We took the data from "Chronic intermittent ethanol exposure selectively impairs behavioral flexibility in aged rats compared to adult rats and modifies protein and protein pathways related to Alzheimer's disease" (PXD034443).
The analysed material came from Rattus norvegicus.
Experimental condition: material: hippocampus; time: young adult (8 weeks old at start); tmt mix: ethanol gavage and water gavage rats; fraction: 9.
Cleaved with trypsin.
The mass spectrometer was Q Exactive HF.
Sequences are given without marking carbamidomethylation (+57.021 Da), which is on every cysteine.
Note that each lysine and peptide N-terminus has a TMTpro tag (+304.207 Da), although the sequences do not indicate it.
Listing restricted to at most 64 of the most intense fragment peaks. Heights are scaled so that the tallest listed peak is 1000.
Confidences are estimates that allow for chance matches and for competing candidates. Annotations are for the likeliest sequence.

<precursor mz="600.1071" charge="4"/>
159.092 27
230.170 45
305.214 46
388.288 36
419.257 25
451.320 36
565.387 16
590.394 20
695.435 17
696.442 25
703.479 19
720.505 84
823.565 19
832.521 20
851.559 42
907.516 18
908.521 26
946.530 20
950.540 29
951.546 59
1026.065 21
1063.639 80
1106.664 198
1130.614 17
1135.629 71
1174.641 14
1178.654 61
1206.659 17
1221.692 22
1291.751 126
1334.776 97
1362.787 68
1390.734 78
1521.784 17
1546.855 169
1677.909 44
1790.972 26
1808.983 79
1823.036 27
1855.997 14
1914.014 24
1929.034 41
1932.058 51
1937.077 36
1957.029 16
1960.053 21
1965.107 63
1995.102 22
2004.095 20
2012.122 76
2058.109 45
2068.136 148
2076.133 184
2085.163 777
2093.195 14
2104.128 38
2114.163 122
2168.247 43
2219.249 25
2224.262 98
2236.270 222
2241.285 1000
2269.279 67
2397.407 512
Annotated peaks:
y1 +K: 451.32
y3 +LR: 720.51
y6 +AWE: 1106.66
y7 +D: 1221.69
y8 +I: 1334.78
y10 +PD: 1546.86
b1 +N: 419.26
b2 +K: 851.56
b4 +PD: 1063.64
b6 +ID: 1291.75
b7 +A: 1362.79
b9 +WE: 1677.91
y2-NH3: 590.39
y3-NH3: 703.48
y4-NH3: 832.52
a2: 823.57
precursor: 2397.41
imm W: 159.09
whole tag: 305.21
Candidate sequences:
1) NKPDIDAWELRK, 99%
Modified residues: only the fixed ones | Chemical formula: C90[13C]21H180N22[15N]6O29 | Intensity explained: 30% | Bond coverage: 8 of 11 | Specificity: one end was not made by the enzyme